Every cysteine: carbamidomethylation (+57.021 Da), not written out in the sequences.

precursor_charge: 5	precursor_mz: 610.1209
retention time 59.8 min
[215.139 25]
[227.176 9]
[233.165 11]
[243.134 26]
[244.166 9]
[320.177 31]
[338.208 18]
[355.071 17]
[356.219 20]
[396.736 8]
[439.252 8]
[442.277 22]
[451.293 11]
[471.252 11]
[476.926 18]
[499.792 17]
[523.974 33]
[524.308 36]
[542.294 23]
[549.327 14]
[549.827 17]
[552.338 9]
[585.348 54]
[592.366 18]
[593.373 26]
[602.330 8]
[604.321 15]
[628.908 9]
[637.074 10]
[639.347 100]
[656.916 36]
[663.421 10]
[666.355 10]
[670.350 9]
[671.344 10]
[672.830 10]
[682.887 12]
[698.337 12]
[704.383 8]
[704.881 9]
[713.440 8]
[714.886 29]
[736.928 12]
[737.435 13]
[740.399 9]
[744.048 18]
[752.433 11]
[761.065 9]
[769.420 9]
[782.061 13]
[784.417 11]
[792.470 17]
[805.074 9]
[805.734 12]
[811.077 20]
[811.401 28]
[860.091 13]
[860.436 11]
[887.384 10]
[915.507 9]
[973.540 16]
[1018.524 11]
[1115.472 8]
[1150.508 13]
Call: ELILFSNSDNERSIPSM(+15.99)VDGLKPGQRK
Certainty: almost certain
Modified residues: oxidation on M17; Chemical formula: C130H216N38O44S; Monoisotopic mass: 3045.5553 Da; Mass error: +4.2 ppm; Explained intensity: 34%; Cleavages seen: 13 of 26; Residues the ladder does not order: E1-L2, S8-I14, S16-M17, G20-L21, P23-K27
Fragment annotation:
585.348 → y5
713.440 → y6
442.277 → y8++
499.792 → y9++
549.327 → y10++
666.355 → y12++
714.886 → y13++
476.926 → y13+++
744.048 → y20+++
782.061 → y21+++
811.077 → y22+++
860.091 → y23+++
243.134 → b2
356.219 → b3
682.887 → y13-CH4SO++
338.208 → b3-H2O
451.293 → b4-H2O
215.139 → a2
549.827 → y10++ iso1

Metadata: Organism: Homo sapiens. Digestion protease: trypsin. Fragmented using HCD.